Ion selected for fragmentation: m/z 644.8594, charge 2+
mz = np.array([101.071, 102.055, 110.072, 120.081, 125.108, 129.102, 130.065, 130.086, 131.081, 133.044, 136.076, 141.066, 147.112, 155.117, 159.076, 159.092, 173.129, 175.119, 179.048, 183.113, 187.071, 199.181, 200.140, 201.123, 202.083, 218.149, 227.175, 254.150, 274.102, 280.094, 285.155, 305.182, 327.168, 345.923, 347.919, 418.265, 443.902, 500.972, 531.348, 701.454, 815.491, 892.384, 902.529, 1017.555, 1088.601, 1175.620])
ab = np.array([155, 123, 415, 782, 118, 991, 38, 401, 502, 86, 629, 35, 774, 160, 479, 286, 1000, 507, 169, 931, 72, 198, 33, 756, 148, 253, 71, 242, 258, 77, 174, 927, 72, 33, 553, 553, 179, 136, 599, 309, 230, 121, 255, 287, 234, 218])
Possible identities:
  LSADSNGLLLSAK: 0.99
Precursor mass error: +0.6 ppm
Explained intensity: 70%
Bond coverage: 11 of 12
Stretches of unproven order: G7-L8
Labelled peaks: 147.112: y1 +K, 218.149: y2 +A, 305.182: y3 +S, 418.265: y4 +L, 531.348: y5 +L, 701.454: y7 +GL, 815.491: y8 +N, 902.529: y9 +S, 1017.555: y10 +D, 1088.601: y11 +A, 1175.620: y12 +S, 201.123: b2 +LS, 129.102: y1-H2O, 130.086: y1-NH3, 200.140: y2-H2O, 183.113: b2-H2O, 254.150: b3-H2O, 173.129: a2, 131.081: internal SA-CO, 141.066: internal SA-H2O, 159.076: internal SA, 187.071: internal AD, 199.181: internal LL-CO, 202.083: internal SN, 227.175: internal LL, 274.102: internal SAD, 285.155: internal NGL

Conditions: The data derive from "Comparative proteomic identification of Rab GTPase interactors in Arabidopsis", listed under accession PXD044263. Taxon: Arabidopsis thaliana. The study sought candidate interactors of post-Golgi Rab GTPases in Arabidopsis roots. GFP-tagged RAB-A5c, RAB-A2a and RAB-G3f were pulled down with anti-GFP beads from crosslinked microsomes, with untagged wild-type Col-0 plants as control, about three replicates per line. Interactor lists were ranked by comparing the proteomes. Enzymatic digestion was performed using trypsin. Source instrument: Q Exactive.